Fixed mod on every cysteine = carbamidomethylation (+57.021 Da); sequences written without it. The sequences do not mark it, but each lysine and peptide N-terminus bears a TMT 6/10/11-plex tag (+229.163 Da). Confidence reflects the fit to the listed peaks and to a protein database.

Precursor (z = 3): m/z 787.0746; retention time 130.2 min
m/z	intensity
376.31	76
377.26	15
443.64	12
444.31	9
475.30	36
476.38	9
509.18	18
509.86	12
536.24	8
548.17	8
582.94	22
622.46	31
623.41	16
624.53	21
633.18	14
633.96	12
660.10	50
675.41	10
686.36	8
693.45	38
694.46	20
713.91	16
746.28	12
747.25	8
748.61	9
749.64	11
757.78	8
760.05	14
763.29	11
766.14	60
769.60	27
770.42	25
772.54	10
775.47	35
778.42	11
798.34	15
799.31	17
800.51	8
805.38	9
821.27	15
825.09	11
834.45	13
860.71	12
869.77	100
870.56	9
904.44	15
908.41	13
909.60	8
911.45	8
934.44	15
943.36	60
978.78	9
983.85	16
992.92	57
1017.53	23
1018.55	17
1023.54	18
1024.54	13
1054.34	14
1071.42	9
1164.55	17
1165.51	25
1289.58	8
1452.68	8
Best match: DQAMASALFTADSQAM(ox)VK [firm, 99%]
Elemental formula: C95[13C]8H169N23[15N]2O33S2
Calculated monoisotopic mass: 2358.1965 Da
Error: +2.3 ppm
Share of listed intensity explained: 57%
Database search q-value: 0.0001
Organism: Homo sapiens
Observed mass: 2358.202 Da
Peak labels:
b15(2+)	869.77
y1	376.31
b16(2+)	943.36
b17(2+)	992.92
b11-H2O(2+)	660.10
y4	693.45
y2	475.30
y3	622.46
b8	1017.53
b9(2+)	582.94
b10-H2O(2+)	624.53
y4 M+1	694.46
y7	1023.54
b8 M+1	1018.55
b9	1164.55
y3 M+1	623.41
b7	904.44
y1 M+1	377.26
y7 M+1	1024.54
y15(2+) or y6	908.41
b5	746.28
b14-H2O(2+)	825.09
b4 or y4-H2O	675.41
a6	805.38
y2 M+1	476.38
y8(2+)	548.17

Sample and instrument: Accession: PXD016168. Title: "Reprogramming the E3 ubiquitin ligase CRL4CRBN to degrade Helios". organism=Homo sapiens. Sample conditions: run type: fraction series; strain: Jurkat; material: cells; health: T-cell acute lymphoblastic leukemia cell line; time: 4 hours; tmt channels: vehicle (DMSO) x3, ALV1 1 µM, ALV2 1 µM; fraction: 3. Proteolysis was carried out with trypsin. Tandem mass spectra were obtained on Orbitrap Fusion Lumos by means of CID fragmentation. Low-resolution MS/MS; allow 0.5 m/z on fragment masses.